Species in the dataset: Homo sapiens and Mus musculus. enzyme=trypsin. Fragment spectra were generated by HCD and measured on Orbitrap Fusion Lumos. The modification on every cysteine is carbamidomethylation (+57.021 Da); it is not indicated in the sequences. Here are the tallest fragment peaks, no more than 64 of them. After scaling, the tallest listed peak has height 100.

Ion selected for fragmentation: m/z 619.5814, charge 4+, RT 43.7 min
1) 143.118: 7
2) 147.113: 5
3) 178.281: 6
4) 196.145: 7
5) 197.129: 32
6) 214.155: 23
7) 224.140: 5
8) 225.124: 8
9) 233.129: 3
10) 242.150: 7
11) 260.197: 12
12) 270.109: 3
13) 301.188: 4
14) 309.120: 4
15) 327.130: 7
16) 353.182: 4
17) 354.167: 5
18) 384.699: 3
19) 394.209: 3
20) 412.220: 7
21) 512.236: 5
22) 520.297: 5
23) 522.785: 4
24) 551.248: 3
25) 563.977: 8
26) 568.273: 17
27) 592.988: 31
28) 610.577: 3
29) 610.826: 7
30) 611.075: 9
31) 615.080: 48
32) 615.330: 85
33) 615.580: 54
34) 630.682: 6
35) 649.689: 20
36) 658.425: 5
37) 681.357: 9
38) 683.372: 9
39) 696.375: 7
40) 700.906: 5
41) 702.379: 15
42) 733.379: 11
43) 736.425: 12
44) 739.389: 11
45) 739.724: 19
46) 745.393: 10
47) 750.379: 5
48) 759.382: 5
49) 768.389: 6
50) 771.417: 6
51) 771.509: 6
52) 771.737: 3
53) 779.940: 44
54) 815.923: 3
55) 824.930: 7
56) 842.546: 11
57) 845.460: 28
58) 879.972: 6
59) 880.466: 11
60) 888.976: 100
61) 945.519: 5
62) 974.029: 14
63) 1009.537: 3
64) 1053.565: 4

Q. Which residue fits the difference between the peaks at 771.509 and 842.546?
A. Observed difference: 71.037. Matching residue: alanine (A). Residue mass: 71.037.

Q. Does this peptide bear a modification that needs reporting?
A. No.

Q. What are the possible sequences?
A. QIEGTGISMSACREIALLRELK (0.99)

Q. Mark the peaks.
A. y1 147.113 | a2 214.155 | b2-H2O 224.140 | b2-NH3 225.124 | b2 242.150 | y2 260.197 | b3-H2O 353.182 | b3-NH3 354.167 | b5-NH3 512.236 | y13+++ 520.297 | y14+++ 563.977 | b6-H2O 568.273 | y15+++ 592.988 | prec-H2O++++ 615.080 | prec-NH3++++ 615.330 | prec-NH3++++ isotope 615.580 | y16+++ 630.682 | y17+++ 649.689 | y5 658.425 | b7-H2O 681.357 | y18+++ 683.372 | y11++ 700.906 | y19+++ 702.379 | y12++ 736.425 | y20+++ 745.393 | b8-H2O 768.389 | y6 771.509 | y13++ 779.940 | y7 842.546 | y14++ 845.460 | y15-H2O++ 879.972 | y15-NH3++ 880.466 | y15++ 888.976 | y16++ 945.519 | y17++ 974.029

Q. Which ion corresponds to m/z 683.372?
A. That's y18+++ at m/z 683.372, in other words the last 18 residues (TGISMSACREIALLRELK), charge 3+.